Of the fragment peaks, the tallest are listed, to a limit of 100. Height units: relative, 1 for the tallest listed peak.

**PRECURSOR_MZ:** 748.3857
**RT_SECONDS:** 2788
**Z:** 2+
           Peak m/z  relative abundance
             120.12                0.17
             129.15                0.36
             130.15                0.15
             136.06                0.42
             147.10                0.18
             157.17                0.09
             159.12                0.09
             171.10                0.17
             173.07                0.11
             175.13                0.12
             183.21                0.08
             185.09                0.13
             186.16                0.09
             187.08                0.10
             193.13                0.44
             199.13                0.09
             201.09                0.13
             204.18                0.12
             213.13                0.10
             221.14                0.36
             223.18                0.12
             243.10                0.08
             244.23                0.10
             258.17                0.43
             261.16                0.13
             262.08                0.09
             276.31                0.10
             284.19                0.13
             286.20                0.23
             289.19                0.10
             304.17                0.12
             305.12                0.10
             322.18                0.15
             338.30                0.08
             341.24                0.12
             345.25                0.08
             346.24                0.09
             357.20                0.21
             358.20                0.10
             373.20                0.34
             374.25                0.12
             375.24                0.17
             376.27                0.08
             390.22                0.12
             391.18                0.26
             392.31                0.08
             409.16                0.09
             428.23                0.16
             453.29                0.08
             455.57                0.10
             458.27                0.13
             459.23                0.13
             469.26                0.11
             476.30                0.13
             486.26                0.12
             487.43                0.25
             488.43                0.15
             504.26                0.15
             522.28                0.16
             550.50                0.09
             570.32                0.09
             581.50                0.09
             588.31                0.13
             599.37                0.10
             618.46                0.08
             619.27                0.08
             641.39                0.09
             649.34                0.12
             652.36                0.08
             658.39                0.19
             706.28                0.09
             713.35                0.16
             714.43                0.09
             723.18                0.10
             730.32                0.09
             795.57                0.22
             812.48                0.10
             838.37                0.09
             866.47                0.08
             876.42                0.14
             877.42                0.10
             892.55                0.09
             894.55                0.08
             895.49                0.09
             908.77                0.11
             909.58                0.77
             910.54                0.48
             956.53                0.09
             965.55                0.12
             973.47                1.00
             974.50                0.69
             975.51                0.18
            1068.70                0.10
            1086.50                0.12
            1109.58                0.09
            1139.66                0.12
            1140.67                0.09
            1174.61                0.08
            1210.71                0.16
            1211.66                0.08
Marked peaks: 147.10 is y1+, 658.39 is y6+, 795.57 is y7+, 1068.70 is y9+, 1139.66 is y10+, 1210.71 is y11+, 173.07 is b1+, 286.20 is b2+, 357.20 is b3+, 428.23 is b4+, 588.31 is b5+, 838.37 is b7+, 895.49 is b8+, 129.15 is y1-H2O+, 641.39 is y6-NH3+, 258.17 is a2+, 570.32 is b5-H2O+ or y10++, 1140.67 is y10+ 13C, 1211.66 is y11+ 13C
Matches: {"[Carbamidomethyl]-DLAAC[Carbamidomethyl]IHGLQNVK": "likely, 80%", "D[Carbamidomethyl]LAAC[Carbamidomethyl]IHGLQNVK": "unlikely, 5%"}
Source protein: Isocitrate dehydrogenase [NADP] (A0A913YCK2) | Position in protein: 414-426 | Species: Exaiptasia diaphana | Measured neutral mass: 1494.757 Da

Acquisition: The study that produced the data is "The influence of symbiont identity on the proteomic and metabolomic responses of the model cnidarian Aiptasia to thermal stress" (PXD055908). Origin (species): Exaiptasia diaphana. Conditions of this sample: material: host tissue fraction (symbionts removed). Enzymatic digestion was performed using trypsin. Acquisition details: instrument Orbitrap Fusion Lumos, fragmentation HCD. Low-resolution MS/MS; allow 0.5 m/z on fragment masses.